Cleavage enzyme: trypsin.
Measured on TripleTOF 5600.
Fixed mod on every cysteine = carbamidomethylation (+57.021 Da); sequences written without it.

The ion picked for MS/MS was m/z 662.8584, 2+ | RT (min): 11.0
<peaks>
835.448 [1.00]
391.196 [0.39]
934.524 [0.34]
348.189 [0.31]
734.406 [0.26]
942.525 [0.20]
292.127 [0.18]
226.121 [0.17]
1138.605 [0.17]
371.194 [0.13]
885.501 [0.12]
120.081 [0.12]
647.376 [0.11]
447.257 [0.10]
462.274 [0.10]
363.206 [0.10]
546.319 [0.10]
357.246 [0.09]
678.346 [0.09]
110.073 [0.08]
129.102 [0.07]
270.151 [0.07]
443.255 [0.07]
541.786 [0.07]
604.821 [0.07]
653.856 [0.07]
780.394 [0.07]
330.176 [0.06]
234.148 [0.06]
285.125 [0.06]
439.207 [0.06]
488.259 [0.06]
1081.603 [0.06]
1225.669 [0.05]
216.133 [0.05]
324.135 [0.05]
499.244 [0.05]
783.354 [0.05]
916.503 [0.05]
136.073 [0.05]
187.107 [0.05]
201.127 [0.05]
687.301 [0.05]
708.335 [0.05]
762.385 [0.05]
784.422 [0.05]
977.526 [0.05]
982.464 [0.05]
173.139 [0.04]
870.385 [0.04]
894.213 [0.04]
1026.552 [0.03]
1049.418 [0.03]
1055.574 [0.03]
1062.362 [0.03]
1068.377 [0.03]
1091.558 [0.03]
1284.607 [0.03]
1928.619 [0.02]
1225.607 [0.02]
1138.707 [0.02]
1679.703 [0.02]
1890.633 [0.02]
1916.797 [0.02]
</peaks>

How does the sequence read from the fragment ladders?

The precursor appears at m/z 662.8584 with charge 2+; its neutral mass is 1323.702 Da.

y series from the C-terminal end, starting value H2O + H+ (19.018):
y2 234.148: +215.130 = a gap that fits K + S (order open)
y3 348.189: +114.041 = N
y4 447.257: +99.068 = V
y5 546.319: +99.062 = V
y6 647.376: +101.057 = T
y7 734.406: +87.030 = S
y8 835.448: +101.042 = T
y9 934.524: +99.076 = V
y10 1081.603: +147.079 = F
y11 1138.605: +57.002 = G
Delta (MH+ - last y): 186.10 = a gap that fits S + V (order open)

The b series is read from the N-terminus and starts from a proton (1.007):
b2 187.107: +186.100 = a gap that fits S + V (order open)
b4 391.196: +204.089 = a gap that fits F + G (order open)
b ion 678.346: +287.150 = a gap that fits M + R (order open)
b ion 977.526: +299.180 = a gap that fits L/I + W (order open)
b ion 1091.558: +114.032 = N
Whole peptide (MH+, less water) minus the last b ion: 215.14 = a gap that fits K + S (order open)

From these steps alone: [186.100 Da]GFVTSTVVN[215.130 Da].

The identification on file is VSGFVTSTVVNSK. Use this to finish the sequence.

Gap 186.100 -> VS (186.100)
Gap 215.130 -> SK (215.127)
The peptide's calculated mass is 1323.703 Da.

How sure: secure, 99%
Marked peaks: 120.081 = imm(F), 129.102 = y1-H2O, 187.107 = b2, 216.133 = a3, 226.121 = b3-H2O, 234.148 = y2, 292.127 = SGF internal, 330.176 = y3-H2O, 348.189 = y3, 391.196 = b4, 447.257 = y4, 546.319 = y5, 604.821 = y12-NH3++, 647.376 = y6, 653.856 = precursor-H2O++, 678.346 = b7, 734.406 = y7, 835.448 = y8, 916.503 = y9-H2O, 934.524 = y9, 977.526 = b10, 1081.603 = y10, 1091.558 = b11, 1138.605 = y11